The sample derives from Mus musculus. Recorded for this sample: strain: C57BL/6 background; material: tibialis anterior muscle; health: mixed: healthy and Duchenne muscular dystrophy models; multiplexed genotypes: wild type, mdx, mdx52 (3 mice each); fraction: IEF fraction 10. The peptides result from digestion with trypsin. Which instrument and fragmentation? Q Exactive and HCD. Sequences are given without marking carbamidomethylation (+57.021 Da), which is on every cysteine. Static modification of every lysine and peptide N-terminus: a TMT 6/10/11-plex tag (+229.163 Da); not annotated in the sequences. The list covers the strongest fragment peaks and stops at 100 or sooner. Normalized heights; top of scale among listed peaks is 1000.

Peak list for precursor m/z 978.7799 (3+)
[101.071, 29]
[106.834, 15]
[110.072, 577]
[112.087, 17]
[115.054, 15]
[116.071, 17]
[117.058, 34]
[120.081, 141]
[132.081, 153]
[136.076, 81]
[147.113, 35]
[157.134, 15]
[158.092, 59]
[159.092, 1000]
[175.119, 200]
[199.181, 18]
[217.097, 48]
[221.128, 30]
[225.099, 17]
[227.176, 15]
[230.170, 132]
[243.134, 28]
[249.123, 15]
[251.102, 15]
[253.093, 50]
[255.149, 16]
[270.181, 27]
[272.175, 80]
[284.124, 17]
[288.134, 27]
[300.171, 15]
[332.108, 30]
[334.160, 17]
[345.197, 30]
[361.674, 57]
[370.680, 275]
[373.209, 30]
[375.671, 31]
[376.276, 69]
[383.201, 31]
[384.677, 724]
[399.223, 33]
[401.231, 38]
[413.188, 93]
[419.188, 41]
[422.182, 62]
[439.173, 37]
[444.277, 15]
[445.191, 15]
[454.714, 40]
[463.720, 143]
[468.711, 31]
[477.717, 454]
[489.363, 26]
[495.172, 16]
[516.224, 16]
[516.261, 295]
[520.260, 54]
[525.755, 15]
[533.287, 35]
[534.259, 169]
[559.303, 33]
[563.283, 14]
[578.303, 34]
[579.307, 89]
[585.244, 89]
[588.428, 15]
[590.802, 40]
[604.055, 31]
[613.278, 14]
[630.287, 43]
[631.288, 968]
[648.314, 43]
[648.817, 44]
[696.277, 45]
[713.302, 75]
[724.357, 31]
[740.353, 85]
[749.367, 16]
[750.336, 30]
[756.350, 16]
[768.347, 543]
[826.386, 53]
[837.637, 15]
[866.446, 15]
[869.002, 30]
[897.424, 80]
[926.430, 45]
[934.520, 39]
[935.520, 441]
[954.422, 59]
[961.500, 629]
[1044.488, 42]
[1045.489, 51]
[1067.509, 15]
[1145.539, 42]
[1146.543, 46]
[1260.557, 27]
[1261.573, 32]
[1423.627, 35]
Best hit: GNDDHWIIDTDYDTFALQYSCR
Chance of being right: 99%
Competing matches: none
Theoretical neutral mass: 2933.3129 Da
Error: +1.7 ppm
Bonds covered: 18 of 21
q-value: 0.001
Source protein: Retinol-binding protein 4 (Rbp4, Q00724)
Taxon: Mus musculus
Neutral mass: 2933.318 Da
Residues whose order the peaks leave open: G1-N2, T10-D11, S20-C21
Identified fragments:
- y1 +R, 175.119
- y3 +SC, 422.182
- y4 +Y, 585.244
- y5 +Q, 713.302
- y6 +L, 826.386
- y7 +A, 897.424
- y8 +F, 1044.488
- y9 +T, 1145.539
- y10 +D, 1260.557
- y11 +Y, 1423.627
- b2 +GN, 401.231
- b3 +D, 516.261
- b4 +D, 631.288
- b5 +H, 768.347
- b5²⁺, 384.677
- b6 +W, 954.422
- b6²⁺, 477.717
- b7 +I, 1067.509
- b7²⁺, 534.259
- b8²⁺ +I, 590.802
- b9²⁺ +D, 648.314
- b11²⁺ +TD, 756.350
- y1-NH3, 158.092
- y4-H2O²⁺, 284.124
- y5-NH3, 696.277
- b4-H2O, 613.278
- b5-H2O, 750.336
- b5-H2O²⁺, 375.671
- b6-H2O²⁺, 468.711
- a5, 740.353
- a6, 926.430
- II-CO internal, 199.181
- TF-CO internal, 221.128
- DH-CO internal, 225.099
- II internal, 227.176
- TF internal, 249.123
- YS internal, 251.102
- DH internal, 253.093
- WI-CO internal, 272.175
- WI internal, 300.171
- DTD internal, 332.108
- DHW internal, 439.173
- IDTD internal, 445.191
- DTDY internal, 495.172
- Q immonium, 101.071
- H immonium, 110.072
- R-NH3 immonium, 112.087
- F immonium, 120.081
- Y immonium, 136.076
- W immonium, 159.092
- whole tag, 230.170
- b9²⁺ iso1, 648.817
- y8 iso1, 1045.489
- y9 iso1, 1146.543